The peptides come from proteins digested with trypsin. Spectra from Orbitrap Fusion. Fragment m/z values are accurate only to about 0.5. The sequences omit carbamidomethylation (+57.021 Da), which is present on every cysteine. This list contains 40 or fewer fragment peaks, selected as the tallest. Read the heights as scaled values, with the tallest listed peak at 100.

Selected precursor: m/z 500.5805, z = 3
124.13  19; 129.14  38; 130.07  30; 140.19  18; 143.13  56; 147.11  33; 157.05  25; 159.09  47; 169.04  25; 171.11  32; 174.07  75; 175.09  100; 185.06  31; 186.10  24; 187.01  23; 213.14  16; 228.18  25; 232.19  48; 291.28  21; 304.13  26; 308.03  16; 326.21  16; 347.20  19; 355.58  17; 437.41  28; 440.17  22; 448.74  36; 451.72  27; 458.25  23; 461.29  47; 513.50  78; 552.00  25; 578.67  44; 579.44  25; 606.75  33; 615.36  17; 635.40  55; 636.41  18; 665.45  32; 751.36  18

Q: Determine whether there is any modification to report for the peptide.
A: No modification to report.

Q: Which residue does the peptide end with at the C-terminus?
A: R (arginine).

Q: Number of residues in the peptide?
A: 12 residues long.

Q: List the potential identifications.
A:
* ETLMEEADRLHR, probability 99%

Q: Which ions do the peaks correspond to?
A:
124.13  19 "n/a"; 129.14  38 "n/a"; 130.07  30 "n/a"; 140.19  18 "n/a"; 143.13  56 "n/a"; 147.11  33 "n/a"; 157.05  25 "y1-H2O or y2^2"; 159.09  47 "n/a"; 169.04  25 "n/a"; 171.11  32 "n/a"; 174.07  75 "n/a"; 175.09  100 "y1"; 185.06  31 "n/a"; 186.10  24 "n/a"; 187.01  23 "n/a"; 213.14  16 "b2-H2O or y3^2"; 228.18  25 "n/a"; 232.19  48 "n/a"; 291.28  21 "y4^2"; 304.13  26 "n/a"; 308.03  16 "n/a"; 326.21  16 "b3-H2O"; 347.20  19 "n/a"; 355.58  17 "n/a"; 437.41  28 "n/a"; 440.17  22 "n/a"; 448.74  36 "y7^2"; 451.72  27 "n/a"; 458.25  23 "n/a"; 461.29  47 "n/a"; 513.50  78 "y8^2"; 552.00  25 "n/a"; 578.67  44 "y9^2"; 579.44  25 "n/a"; 606.75  33 "n/a"; 615.36  17 "n/a"; 635.40  55 "y10^2"; 636.41  18 "n/a"; 665.45  32 "n/a"; 751.36  18 "n/a"

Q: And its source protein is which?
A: Nuclease (MSMEI_0363, I7G300), residues 396 to 407.

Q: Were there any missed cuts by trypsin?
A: 1, on the C-terminal side of R9.